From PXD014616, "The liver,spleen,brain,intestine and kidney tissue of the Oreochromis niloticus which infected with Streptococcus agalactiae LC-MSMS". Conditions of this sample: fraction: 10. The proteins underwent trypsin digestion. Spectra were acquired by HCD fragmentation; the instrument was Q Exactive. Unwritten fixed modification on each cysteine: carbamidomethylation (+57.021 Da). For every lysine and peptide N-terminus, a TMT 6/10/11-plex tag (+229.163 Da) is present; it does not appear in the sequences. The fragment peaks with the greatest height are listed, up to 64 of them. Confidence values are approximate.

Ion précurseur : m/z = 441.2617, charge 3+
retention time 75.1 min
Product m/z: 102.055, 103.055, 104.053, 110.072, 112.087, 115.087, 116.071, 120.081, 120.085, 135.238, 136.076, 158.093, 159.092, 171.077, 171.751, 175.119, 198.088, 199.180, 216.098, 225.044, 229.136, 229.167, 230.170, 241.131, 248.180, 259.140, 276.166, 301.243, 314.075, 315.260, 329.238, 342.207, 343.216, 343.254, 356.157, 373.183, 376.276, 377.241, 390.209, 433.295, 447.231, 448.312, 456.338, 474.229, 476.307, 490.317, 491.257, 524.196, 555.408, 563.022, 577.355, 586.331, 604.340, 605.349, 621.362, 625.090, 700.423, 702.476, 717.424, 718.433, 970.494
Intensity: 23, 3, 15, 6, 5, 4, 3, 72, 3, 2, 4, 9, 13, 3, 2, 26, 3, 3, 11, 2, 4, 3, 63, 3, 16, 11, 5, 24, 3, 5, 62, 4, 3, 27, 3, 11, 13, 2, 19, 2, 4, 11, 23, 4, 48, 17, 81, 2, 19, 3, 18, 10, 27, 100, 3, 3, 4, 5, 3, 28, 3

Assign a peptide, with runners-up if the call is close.
VFELLTNTR
Reliability: 99%
Other possibilities: n/a

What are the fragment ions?
175.119 = y1+, 276.166 = y2+, 390.209 = y3+, 491.257 = y4+, 604.340 = y5+, 717.424 = y6+, 329.238 = b1+, 476.307 = b2+, 605.349 = b3+, 718.433 = b4+, 158.093 = y1-NH3+, 259.140 = y2-NH3+, 373.183 = y3-NH3+, 474.229 = y4-NH3+, 586.331 = y5-H2O+, 700.423 = b4-H2O+, 301.243 = a1+, 448.312 = a2+, 577.355 = a3+, 198.088 = TN-H2O internal, 216.098 = TN internal, 102.055 = immonium E, 112.087 = immonium R-NH3, 120.081 = immonium F, 230.170 = intact tag